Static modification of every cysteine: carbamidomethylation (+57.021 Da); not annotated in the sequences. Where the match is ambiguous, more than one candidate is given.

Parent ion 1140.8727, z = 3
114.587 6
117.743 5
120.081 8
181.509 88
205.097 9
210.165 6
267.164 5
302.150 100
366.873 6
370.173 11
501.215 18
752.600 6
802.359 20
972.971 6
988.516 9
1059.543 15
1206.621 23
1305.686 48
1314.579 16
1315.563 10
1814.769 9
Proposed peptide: KIGYNPDTVAFVPISGWNGDNMLEPSANMPW
How sure: 60%
Next best: none close
What each peak is: F immonium = 120.081, y1 = 205.097, y2 = 302.150, internal-PSAN = 370.173, internal-PSANM = 501.215, y7 = 802.359, b9 = 988.516, b10 = 1059.543, b11 = 1206.621, b12 = 1305.686

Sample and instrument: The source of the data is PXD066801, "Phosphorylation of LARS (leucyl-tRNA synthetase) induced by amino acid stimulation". The sample derives from Homo sapiens. Recorded for this sample: strain: HEK293T; material: cells; genotype: overexpression of FLAG-tagged LARS; extract: anti-FLAG affinity purification, in-gel digest of LARS band. Enzyme used for proteolysis: trypsin. Instrument for these spectra: Orbitrap Eclipse.